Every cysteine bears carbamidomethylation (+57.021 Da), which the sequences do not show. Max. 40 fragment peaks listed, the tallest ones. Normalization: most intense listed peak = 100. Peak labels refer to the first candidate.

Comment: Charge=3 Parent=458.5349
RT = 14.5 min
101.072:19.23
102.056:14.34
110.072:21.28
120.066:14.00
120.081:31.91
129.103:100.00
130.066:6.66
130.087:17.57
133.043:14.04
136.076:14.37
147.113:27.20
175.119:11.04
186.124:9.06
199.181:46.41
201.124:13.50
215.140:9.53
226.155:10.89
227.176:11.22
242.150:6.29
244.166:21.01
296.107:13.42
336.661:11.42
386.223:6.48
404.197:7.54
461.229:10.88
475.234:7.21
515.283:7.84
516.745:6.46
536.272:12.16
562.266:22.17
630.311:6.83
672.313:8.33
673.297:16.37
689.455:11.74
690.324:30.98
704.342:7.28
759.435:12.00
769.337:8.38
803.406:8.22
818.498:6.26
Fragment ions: 129.103 (y1-H2O), 147.113 (y1), 130.087 (y1-NH3), 136.076 (imm. Y), 102.056 (imm. E), 133.043 (a1), 296.107 (a2), 536.272 (y4), 461.229 (y7++), 404.197 (y6-NH3++), 130.066 (y2-NH3++), 516.745 (y8-H2O++)
Potential peptides: {"CYEPCKPYEK": 0.90}
Monoisotopic mass: 1372.5792 Da; Precursor mass error: +2.7 ppm; Source protein: Uncharacterized protein LOC116287487 isoform X1 (LOC116287487, A0A6P8H3J9)

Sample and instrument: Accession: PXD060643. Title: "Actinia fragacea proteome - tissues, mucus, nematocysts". The sample material stems from Actinia fragacea. Conditions of this sample: extract: SDT buffer protein extract, trypsin digest. Digest: trypsin. Tandem mass spectra were obtained on Q Exactive HF by means of HCD fragmentation.